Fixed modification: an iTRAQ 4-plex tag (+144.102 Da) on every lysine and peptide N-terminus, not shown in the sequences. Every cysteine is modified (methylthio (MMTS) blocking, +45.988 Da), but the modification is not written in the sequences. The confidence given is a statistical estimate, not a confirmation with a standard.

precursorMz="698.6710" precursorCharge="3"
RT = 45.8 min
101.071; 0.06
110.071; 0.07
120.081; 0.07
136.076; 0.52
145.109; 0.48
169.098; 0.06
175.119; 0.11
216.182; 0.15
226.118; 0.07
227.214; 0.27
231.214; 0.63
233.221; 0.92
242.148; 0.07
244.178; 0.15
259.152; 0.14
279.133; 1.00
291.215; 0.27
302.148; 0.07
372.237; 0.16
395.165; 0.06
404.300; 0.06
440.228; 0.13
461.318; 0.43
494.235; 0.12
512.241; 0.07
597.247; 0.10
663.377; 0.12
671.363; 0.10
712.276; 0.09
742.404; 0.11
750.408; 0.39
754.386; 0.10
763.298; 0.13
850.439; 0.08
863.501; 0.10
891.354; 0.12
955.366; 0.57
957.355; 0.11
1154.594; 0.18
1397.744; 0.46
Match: M(ox)SSMDDQYLLSSDGLK (0.50) / MSSM(ox)DDQYLLSSDGLK (0.45)
Measured neutral mass: 2092.991 Da
Assignments (best match): 291.215 is y1 +K | 404.300 is y2 +L | 461.318 is y3 +G | 663.377 is y5 +SD | 750.408 is y6 +S | 863.501 is y7 +L | 597.247 is b4 | 712.276 is b5 +D | 955.366 is b7 +DQ | 101.071 is immonium Q | 136.076 is immonium Y | 145.109 is whole tag

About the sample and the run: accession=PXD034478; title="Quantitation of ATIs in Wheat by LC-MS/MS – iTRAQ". The study covers Triticum aestivum and Triticum turgidum subsp. durum. Conditions of this sample: material: wholemeal flour (grain); extract: total extractable protein (50% 1-propanol, Tris-HCl, DTT), tryptic peptides; itraq mix: control cultivar (114, 116) and ATI-silenced line (115, 117). Proteins were cut into peptides with trypsin. What were the spectra measured on? Q Exactive HF.